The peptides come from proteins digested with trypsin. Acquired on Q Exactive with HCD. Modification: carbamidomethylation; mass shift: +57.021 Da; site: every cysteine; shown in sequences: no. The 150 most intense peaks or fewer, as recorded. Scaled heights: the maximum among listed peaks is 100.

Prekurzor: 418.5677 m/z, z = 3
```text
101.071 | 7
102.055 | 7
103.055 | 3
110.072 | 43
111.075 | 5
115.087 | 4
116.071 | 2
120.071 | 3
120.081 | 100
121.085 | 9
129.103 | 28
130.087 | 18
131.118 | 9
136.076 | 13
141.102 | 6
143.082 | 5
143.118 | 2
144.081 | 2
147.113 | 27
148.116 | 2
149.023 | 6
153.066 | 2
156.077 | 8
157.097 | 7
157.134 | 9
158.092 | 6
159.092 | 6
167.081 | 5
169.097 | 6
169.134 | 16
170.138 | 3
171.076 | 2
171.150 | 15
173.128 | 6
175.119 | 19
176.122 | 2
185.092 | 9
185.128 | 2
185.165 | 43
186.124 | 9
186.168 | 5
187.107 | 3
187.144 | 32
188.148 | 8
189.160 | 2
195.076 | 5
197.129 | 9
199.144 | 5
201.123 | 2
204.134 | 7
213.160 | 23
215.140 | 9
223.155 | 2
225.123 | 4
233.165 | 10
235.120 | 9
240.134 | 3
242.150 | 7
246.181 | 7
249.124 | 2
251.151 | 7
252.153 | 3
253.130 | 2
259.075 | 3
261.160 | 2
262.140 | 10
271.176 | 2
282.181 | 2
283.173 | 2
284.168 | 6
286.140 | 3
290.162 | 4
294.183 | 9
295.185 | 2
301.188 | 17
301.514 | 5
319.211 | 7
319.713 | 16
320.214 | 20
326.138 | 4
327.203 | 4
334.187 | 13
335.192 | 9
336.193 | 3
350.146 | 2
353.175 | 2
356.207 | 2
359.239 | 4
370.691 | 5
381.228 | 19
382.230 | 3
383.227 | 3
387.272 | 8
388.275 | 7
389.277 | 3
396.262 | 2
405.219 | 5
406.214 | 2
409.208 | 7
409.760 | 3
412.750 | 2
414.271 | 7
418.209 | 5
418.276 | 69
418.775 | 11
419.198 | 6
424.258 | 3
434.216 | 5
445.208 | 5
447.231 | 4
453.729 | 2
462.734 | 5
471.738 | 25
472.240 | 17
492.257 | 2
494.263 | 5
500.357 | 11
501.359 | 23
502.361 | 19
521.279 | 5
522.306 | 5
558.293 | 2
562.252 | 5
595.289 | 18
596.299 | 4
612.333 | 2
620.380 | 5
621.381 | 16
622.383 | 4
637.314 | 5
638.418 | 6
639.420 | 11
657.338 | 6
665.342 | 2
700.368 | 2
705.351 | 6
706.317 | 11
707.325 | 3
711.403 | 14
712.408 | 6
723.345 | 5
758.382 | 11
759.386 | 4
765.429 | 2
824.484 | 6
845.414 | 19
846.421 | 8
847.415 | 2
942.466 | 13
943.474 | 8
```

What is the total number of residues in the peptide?
11 residues in total.

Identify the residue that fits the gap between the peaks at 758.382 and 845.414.
The gap is 87.032, which matches serine (S), residue mass 87.032.

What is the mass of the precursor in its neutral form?
1252.681 Da [(m/z − 1.00728) × 3].

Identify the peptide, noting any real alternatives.
- IVVPSTFEPHK - 0.99

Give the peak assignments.
y1 = 147.113; y2 = 284.168; y3 = 381.228; y5 = 657.338; y6 = 758.382; y7 = 845.414; y8 = 942.466; y8²⁺ = 471.738; y9²⁺ = 521.279; b2 = 213.160; y1-H2O = 129.103; y1-NH3 = 130.087; y4-H2O = 492.257; y6-H2O²⁺ = 370.691; y8-H2O²⁺ = 462.734; a2 = 185.165; internal PST = 286.140; internal VVPS = 383.227; internal PSTFE = 562.252; immonium E = 102.055; immonium H = 110.072; immonium F = 120.081; immonium H M+1 = 111.075; immonium F M+1 = 121.085; y1 M+1 = 148.116; a2 M+1 = 186.168; y3 M+1 = 382.230; y8²⁺ M+1 = 472.240; y6 M+1 = 759.386; y7 M+1 = 846.421; y8 M+1 = 943.474